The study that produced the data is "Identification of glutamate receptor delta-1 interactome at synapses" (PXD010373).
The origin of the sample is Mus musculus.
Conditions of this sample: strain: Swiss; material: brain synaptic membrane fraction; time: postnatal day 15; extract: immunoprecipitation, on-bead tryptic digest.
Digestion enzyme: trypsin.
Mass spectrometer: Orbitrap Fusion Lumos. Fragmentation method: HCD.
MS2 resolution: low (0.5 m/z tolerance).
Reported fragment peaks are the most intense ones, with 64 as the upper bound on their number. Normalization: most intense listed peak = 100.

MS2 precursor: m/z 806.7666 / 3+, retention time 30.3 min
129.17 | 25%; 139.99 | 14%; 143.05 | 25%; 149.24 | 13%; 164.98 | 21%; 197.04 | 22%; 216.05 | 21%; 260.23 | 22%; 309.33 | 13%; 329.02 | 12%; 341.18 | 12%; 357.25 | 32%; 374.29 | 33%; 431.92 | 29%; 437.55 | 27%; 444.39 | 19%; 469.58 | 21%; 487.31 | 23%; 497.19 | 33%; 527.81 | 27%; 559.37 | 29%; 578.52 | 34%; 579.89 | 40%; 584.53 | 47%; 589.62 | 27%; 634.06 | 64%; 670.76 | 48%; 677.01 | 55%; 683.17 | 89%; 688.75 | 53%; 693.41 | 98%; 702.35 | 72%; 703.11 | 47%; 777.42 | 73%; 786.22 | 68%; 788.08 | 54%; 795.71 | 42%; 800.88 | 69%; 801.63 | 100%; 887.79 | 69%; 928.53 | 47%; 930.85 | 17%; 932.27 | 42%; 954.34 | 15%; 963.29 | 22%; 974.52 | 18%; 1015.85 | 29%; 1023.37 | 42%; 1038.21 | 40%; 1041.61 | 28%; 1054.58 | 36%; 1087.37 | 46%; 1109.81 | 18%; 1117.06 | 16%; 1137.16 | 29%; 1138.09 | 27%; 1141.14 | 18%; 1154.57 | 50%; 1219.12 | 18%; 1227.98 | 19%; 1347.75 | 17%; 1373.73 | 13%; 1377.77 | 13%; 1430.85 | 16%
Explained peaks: {"y1-18": 129.17, "b3": 260.23, "y3": 374.29, "y9(2+)": 444.39, "y4": 487.31, "b10(2+)": 527.81, "y13(2+)": 683.17, "b13-18(2+)": 693.41, "y7 or b13(2+)": 702.35, "precursor-18(3+)": 800.88, "b17(2+) or y9": 887.79, "b18(2+)": 930.85, "b20(2+)": 1023.37, "b10": 1054.58, "b21(2+)": 1087.37, "y13-17": 1347.75}
Assignment: TGTRENQPAVVHLQGQGSAIQVK
Confidence: 90%
Modifications: none
Formula: C102H172N34O34
Theoretical neutral mass: 2417.2775 Da
Bonds covered: 7 of 22
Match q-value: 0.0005
Protein: Ectodysplasin-A (Eda, O54693)
Stretches of unproven order: T1-T3, R4-V10, V11-Q14, G15-S18, V22-K23